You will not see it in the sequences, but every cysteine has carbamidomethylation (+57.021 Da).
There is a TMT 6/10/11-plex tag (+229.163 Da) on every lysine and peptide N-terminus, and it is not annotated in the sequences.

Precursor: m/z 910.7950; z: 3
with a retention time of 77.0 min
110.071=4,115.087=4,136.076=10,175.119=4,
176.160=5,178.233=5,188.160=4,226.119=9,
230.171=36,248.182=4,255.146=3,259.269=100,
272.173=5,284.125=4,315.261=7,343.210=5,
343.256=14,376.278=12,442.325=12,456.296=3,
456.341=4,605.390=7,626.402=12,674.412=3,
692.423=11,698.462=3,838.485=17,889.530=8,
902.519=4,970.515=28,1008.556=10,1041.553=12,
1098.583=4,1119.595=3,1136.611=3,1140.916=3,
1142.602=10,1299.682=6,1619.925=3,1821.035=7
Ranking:
1. LVYSYDATPQYQSM[+15.9949]PDAVIAPR: confident
Chemical formula: C120[13C]4H189N28[15N]O38S; Theoretical neutral mass: 2729.3574 Da; Explained intensity: 57%; Protein: Glycolate oxidase subunit GlcD (glcD, P94535); Residues: 27-48; Observed mass: 2729.363 Da
Ion assignments: 230.171 is intact tag, 970.515 is b6+, 838.485 is y8+, 343.256 is b1+, 626.402 is y6+, 442.325 is b2+, 1041.553 is b7+, 692.423 is b4+, 136.076 is immonium Y, 1142.602 is b8+, 1008.556 is y10-CH4SO+, 226.119 is PQ internal, 605.390 is b3+, 315.261 is a1+, 1299.682 is y12-CH4SO+, 272.173 is y2+, 343.210 is y3+, 175.119 is y1+, 284.125 is PDA internal, 674.412 is b4-H2O+, 1136.611 is y11-CH4SO+, 255.146 is y2-NH3+, 456.296 is y4+

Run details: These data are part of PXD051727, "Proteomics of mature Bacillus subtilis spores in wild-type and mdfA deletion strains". The analysed material came from Bacillus subtilis PY79. Proteolytic enzyme: trypsin. Data acquired on Orbitrap Fusion.